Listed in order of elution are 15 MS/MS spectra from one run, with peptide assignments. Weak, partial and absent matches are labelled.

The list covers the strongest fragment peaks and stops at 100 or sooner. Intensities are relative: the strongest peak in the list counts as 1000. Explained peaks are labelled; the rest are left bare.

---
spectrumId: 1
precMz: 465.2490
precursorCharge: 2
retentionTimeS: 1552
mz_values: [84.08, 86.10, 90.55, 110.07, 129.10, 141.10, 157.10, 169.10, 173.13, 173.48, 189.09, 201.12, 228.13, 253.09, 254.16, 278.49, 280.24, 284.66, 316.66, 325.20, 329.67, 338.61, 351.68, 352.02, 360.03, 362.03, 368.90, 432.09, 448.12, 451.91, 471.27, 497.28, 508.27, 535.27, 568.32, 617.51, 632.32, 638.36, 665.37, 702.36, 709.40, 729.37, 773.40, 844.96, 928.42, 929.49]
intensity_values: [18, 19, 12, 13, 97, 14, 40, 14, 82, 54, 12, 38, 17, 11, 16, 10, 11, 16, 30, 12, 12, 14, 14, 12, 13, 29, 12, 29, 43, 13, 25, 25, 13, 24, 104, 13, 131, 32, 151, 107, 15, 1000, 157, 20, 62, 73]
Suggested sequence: no peptide assigned

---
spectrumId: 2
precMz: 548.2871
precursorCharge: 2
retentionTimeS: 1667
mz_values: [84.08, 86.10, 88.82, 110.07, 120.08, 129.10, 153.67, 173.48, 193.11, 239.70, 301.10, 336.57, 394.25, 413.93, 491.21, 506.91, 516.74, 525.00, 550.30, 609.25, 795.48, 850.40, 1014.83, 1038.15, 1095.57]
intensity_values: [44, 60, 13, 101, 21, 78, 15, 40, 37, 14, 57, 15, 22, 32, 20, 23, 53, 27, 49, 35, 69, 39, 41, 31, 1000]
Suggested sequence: no peptide assigned

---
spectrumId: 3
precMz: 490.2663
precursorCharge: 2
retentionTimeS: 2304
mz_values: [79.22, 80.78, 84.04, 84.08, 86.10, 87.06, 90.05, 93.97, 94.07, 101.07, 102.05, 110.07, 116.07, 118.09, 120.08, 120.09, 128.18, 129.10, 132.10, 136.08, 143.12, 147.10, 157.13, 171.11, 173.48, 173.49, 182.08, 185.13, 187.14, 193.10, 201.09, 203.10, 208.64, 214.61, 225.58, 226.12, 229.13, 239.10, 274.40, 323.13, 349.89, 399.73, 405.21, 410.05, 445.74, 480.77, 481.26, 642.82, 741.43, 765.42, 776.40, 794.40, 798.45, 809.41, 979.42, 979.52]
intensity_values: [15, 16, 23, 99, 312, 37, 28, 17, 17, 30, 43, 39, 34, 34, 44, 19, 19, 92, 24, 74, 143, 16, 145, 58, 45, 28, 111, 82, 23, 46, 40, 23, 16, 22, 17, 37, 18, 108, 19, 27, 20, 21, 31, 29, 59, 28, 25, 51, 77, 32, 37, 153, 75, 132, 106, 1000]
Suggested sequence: no confident match

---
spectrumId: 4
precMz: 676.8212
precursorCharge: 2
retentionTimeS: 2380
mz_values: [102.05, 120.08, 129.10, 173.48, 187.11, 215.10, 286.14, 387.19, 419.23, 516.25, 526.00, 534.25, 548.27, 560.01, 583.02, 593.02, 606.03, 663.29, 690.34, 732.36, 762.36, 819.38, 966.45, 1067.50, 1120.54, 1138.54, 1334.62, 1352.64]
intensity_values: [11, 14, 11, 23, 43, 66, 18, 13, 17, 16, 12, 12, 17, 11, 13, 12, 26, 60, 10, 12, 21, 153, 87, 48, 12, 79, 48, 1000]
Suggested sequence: unassigned

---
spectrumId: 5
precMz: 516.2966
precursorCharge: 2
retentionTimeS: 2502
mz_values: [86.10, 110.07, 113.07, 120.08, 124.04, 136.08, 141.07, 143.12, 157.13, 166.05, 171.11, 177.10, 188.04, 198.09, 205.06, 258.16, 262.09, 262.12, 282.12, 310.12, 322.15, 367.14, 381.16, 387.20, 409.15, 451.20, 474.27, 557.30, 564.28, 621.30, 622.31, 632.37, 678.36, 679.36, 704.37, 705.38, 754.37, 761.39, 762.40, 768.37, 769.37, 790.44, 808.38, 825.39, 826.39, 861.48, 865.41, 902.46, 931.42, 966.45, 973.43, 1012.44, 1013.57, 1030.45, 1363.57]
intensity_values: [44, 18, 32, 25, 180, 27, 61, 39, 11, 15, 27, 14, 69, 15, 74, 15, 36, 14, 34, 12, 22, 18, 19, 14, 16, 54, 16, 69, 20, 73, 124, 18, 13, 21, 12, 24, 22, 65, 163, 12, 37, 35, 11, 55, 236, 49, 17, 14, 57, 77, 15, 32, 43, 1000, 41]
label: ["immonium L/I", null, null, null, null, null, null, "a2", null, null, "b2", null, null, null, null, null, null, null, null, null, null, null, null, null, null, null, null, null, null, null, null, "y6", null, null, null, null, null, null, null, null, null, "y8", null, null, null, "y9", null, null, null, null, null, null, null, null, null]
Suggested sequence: GLAGTTIRATA
Confidence in the match: 50%
Could also be: anything else (confidence 50%)

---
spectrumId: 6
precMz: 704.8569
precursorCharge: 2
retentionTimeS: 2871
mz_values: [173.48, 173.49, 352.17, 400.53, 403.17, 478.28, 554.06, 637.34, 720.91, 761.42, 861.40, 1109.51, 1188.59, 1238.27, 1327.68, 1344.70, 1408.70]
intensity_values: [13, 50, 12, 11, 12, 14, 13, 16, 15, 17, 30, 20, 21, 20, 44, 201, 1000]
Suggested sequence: not identified

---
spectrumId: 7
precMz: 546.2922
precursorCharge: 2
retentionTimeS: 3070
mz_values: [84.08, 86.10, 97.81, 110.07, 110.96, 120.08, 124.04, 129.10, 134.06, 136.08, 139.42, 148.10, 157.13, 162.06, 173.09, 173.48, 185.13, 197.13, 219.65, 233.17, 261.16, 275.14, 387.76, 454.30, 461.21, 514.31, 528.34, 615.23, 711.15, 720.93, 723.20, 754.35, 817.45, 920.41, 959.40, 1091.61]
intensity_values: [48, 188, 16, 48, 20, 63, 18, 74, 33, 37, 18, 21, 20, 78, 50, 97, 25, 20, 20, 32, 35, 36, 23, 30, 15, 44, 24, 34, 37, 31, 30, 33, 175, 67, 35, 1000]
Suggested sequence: none found

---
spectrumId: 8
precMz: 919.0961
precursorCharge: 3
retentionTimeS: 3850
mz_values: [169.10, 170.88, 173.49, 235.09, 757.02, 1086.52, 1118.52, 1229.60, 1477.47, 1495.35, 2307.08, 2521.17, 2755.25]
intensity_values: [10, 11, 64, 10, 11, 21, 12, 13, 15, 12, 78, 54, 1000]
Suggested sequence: no peptide assigned

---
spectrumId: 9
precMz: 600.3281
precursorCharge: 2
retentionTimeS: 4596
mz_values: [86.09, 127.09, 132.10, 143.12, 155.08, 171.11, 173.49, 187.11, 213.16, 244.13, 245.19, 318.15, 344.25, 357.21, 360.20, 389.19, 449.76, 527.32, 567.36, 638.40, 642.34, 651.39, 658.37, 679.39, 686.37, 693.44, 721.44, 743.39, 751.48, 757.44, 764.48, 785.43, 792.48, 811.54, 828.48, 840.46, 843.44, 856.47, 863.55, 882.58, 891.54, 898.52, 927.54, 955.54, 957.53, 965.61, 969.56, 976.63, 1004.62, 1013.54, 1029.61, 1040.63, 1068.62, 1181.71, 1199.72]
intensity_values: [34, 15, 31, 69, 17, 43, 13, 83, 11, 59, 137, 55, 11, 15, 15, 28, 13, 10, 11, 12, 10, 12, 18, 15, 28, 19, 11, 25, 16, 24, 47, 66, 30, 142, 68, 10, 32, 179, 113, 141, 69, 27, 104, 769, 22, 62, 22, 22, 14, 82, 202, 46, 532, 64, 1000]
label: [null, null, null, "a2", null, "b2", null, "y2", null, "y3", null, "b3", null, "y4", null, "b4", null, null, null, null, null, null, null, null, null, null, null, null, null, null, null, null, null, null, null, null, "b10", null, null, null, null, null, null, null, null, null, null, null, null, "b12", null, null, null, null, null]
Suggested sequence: AVM[Oxidation]AAAGIAAIGPA
Confidence in the match: 55%
Could also be: M[Oxidation]LVGQGAGLLGPA (confidence 35%)
Different peptides fit this precursor.

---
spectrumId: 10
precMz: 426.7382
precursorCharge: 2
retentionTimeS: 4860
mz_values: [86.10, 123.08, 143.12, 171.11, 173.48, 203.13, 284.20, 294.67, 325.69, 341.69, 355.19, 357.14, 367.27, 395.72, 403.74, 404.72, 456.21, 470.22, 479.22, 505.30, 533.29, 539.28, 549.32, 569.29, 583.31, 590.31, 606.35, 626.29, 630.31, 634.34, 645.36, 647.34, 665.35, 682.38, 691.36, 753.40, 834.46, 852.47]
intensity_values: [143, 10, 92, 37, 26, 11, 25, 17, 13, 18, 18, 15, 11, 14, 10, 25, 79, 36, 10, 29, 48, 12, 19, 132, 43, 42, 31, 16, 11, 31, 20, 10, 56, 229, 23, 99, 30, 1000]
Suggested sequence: none found

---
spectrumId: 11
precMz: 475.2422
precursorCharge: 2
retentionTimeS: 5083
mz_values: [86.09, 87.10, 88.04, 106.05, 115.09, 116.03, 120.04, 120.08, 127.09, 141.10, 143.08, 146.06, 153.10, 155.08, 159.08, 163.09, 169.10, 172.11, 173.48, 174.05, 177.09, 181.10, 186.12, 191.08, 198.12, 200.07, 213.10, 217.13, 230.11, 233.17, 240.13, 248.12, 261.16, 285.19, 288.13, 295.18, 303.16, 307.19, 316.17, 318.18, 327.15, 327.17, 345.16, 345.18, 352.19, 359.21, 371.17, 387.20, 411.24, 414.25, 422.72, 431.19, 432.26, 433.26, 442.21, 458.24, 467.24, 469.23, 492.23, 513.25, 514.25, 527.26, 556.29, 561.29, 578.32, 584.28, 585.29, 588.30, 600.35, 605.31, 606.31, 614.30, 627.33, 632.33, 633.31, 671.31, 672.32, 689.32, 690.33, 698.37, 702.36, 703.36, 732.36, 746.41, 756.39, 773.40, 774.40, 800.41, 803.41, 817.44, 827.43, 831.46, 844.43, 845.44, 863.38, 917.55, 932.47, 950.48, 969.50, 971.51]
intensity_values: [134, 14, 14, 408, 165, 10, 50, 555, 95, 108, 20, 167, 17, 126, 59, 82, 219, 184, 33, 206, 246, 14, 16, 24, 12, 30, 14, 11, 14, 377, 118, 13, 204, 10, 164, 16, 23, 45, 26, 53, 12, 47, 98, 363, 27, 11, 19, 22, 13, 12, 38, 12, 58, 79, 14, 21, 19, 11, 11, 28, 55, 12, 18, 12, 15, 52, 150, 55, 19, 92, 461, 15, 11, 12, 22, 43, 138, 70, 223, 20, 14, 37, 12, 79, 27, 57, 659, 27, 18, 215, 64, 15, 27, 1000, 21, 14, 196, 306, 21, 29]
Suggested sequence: unassigned

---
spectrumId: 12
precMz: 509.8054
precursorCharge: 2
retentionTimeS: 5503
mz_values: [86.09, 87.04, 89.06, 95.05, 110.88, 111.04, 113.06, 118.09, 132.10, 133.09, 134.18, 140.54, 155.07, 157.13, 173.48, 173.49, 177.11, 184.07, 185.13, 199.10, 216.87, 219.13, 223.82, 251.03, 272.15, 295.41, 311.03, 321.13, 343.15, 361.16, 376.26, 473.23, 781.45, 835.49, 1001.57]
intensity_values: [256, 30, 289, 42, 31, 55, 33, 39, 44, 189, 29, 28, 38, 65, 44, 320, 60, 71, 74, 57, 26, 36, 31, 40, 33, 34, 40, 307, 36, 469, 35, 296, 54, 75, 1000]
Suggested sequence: no confident match

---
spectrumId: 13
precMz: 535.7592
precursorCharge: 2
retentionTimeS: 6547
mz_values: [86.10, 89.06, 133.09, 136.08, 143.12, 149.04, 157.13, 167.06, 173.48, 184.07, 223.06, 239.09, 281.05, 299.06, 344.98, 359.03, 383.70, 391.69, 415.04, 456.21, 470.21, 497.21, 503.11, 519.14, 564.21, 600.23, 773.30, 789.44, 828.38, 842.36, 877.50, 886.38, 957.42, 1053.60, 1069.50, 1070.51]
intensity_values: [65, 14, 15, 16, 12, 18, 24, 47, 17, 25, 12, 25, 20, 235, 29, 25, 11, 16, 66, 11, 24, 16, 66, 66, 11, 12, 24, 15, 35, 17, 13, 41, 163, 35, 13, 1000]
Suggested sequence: unidentified

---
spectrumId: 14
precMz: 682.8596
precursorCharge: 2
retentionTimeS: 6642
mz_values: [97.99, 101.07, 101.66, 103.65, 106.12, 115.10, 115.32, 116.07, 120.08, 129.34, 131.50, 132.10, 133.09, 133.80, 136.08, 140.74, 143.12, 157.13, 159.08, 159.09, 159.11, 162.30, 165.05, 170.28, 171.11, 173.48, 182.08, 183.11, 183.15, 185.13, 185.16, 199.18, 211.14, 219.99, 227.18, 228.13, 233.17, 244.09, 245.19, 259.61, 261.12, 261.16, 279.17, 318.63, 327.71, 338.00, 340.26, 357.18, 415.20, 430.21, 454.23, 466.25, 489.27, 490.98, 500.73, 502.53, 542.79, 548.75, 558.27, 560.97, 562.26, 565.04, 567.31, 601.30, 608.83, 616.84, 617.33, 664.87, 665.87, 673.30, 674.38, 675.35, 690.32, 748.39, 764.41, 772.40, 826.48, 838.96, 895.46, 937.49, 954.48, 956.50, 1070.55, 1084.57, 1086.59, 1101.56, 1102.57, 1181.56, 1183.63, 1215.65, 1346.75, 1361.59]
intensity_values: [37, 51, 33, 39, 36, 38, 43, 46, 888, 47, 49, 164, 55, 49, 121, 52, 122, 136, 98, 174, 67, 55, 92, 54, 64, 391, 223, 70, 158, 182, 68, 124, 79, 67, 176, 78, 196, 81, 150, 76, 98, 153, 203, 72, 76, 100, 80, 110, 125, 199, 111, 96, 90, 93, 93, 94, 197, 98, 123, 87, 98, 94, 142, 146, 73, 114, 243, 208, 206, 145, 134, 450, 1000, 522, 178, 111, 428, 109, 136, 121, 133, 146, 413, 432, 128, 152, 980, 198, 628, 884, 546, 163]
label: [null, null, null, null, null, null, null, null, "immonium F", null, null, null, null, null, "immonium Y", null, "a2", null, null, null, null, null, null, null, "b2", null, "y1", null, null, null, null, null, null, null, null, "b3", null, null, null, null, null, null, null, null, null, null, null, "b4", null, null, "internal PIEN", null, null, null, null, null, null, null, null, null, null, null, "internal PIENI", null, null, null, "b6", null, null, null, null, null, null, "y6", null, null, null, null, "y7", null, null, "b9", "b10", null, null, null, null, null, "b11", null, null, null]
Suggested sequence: GLGEIFPIENIY
Confidence in the match: 98%
Could also be: n/a

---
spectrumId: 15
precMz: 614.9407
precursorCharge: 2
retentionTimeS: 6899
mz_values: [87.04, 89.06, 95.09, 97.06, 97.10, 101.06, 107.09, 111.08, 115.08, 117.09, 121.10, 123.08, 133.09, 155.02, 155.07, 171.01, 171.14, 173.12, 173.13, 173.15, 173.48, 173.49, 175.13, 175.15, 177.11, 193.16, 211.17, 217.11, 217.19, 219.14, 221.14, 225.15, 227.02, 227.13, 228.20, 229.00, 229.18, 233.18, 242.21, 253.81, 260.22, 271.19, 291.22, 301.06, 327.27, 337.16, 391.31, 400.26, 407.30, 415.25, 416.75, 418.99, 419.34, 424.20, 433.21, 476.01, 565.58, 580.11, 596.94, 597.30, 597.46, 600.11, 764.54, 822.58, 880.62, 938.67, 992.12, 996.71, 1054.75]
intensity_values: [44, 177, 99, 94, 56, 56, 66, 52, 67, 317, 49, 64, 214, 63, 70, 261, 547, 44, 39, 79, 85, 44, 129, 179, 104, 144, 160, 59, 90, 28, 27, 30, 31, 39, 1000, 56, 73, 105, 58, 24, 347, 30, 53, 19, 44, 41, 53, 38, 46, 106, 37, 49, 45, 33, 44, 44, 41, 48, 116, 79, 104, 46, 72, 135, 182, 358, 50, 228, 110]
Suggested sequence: not identified

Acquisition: The sample comes from Homo sapiens. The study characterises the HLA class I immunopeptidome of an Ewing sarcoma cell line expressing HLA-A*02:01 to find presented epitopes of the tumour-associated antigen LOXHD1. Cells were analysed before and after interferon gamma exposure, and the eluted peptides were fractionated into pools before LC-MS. Experimental condition: run type: fraction series; strain: SK-N-MC expressing HLA-A*02:01; material: cells; health: Ewing sarcoma; treatment: untreated; extract: HLA class I peptides (bb7.2 immunoprecipitation); fraction: 4. Enzyme field: none; sample not digested. Acquisition was done on Orbitrap Fusion.